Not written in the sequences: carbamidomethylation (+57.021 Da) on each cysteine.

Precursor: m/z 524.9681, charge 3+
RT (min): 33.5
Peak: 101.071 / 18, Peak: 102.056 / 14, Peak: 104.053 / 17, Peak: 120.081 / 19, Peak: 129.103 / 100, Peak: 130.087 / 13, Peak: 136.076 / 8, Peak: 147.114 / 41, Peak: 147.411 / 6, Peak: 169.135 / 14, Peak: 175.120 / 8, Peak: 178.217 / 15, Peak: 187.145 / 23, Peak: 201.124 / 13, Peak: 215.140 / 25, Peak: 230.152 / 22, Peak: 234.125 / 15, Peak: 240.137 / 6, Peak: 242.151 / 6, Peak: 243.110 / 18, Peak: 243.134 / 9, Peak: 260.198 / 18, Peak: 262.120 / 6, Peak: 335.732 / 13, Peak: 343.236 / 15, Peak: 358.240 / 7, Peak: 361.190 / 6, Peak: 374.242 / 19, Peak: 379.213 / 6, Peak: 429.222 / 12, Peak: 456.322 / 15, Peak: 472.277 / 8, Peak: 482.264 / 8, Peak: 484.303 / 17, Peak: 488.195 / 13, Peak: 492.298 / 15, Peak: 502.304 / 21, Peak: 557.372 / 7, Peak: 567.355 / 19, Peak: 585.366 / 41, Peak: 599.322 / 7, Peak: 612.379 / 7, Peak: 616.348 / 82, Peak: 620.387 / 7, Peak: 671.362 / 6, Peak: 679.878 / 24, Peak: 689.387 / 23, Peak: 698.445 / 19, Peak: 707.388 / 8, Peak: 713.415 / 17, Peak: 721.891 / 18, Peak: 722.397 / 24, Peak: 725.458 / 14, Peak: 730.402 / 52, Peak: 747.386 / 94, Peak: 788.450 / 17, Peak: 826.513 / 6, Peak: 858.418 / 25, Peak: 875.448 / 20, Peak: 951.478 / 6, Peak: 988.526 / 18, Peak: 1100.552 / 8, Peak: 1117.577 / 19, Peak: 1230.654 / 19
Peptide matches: {"ITKLELQMNQNIK": "99%"}
Molecular formula: C68H121N19O21S
Theoretical neutral mass: 1571.8705 Da
Mass error: +7.6 ppm
Share of listed intensity explained: 76%
Backbone bonds with an ion: 12 of 12
Precursor neutral mass: 1571.882 Da
Residues whose order the peaks leave open: none
Explained peaks:
- 101.071: Q immonium
- 102.056: E immonium
- 104.053: M immonium
- 129.103: y1-H2O
- 130.087: y1-NH3
- 147.114: y1
- 187.145: a2
- 215.140: b2
- 230.152: int. TK
- 242.151: int. LQ
- 243.110: int. NQ
- 243.134: int. LE
- 260.198: y2
- 343.236: b3
- 374.242: y3
- 456.322: b4
- 472.277: int. TKLE
- 488.195: int. MNQN
- 502.304: y4
- 557.372: a5
- 567.355: b5-H2O
- 585.366: b5
- 599.322: y5-NH3
- 616.348: y5
- 671.362: y11-NH3++
- 679.878: y11++
- 698.445: b6
- 721.891: y12-NH3++
- 722.397: y12-NH3++ 13C
- 730.402: y12++
- 747.386: y6
- 826.513: b7
- 858.418: y7-NH3
- 875.448: y7
- 988.526: y8
- 1100.552: y9-NH3
- 1117.577: y9
- 1230.654: y10

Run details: Synthetic tryptic peptides representing human proteins were made in pools of about 1,000 peptides and measured by LC-MS/MS. Runs differ by peptide pool and by fragmentation method (HCD, CID, ETD, EThCD), to build a spectral library for deep-learning spectrum prediction. Recorded for this sample: run type: standard; material: synthetic tryptic peptide pool. Data were collected with HCD fragmentation on Orbitrap Fusion ETD. Origin: chemical peptide synthesis.